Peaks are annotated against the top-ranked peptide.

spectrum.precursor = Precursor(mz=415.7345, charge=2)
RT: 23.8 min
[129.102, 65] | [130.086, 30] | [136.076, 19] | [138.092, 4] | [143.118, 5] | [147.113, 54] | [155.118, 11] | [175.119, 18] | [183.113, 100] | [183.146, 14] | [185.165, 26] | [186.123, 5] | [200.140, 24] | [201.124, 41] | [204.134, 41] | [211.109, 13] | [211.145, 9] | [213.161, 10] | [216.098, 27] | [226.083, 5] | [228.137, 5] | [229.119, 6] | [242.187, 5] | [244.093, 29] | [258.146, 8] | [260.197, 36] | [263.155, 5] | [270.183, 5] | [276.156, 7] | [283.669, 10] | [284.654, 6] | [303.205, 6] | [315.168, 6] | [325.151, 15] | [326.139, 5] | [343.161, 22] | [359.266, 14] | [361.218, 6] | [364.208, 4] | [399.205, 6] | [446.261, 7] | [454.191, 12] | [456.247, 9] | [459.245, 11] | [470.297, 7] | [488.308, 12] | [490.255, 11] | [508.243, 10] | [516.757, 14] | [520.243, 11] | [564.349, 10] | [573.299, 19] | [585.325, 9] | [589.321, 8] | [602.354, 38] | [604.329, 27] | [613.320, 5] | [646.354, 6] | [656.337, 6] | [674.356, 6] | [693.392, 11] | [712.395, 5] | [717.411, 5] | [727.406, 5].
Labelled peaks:
- y1-H2O, 129.102
- y1-NH3, 130.086
- y1, 147.113
- a2, 201.124
- b2-H2O, 211.109
- b2, 229.119
- y2-H2O, 242.187
- y2, 260.197
- a3, 315.168
- b3-H2O, 325.151
- b3-NH3, 326.139
- b3, 343.161
- y3, 359.266
- b4-H2O, 454.191
- NEVL internal, 456.247
- y4-H2O, 470.297
- y4, 488.308
- y5-NH3, 585.325
- y5, 602.354
Ranking: {"EVNEVLK": "99%"}
PTMs: none; Chemical formula: C36H63N9O13; Precursor error: -0.1 ppm; Cleavages seen: 5 of 6; Order not fixed by the main ion series: E1-V2

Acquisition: Conditions of this sample: organism: Metallosphaera javensis; material: whole cells; treatment: none (host monoculture). The proteins had been digested by trypsin. Data were collected with HCD fragmentation on Orbitrap Exploris 480.